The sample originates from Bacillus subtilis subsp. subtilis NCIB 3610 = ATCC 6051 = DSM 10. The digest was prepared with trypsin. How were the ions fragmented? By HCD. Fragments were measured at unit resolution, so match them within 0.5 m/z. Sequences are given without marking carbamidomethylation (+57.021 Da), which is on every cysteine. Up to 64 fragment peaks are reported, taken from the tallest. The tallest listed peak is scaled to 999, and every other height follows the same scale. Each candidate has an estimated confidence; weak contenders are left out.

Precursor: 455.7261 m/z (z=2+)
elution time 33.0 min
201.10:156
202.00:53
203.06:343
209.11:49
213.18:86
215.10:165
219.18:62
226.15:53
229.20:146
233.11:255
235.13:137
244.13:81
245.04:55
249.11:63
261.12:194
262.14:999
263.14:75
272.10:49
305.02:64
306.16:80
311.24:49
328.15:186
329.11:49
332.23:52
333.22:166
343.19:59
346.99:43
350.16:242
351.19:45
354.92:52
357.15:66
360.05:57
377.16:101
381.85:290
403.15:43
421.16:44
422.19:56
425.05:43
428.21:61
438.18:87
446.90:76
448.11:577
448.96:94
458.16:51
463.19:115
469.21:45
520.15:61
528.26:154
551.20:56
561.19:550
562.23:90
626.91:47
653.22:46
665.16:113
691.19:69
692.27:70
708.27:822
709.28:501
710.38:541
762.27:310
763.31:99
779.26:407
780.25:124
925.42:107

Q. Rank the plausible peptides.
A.
#1 MAFLADSR, 0.99

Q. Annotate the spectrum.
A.
262.14  y2
708.27  y6
448.11  y4
561.19  y5
779.26  y7
203.06  b2
350.16  b3
780.25  y7 M+1
463.19  b4
377.16  y3
448.96  y4 M+1
562.23  y5 M+1
244.13  y2-18
360.05  y3-17
332.23  b3-18
351.19  b3 M+1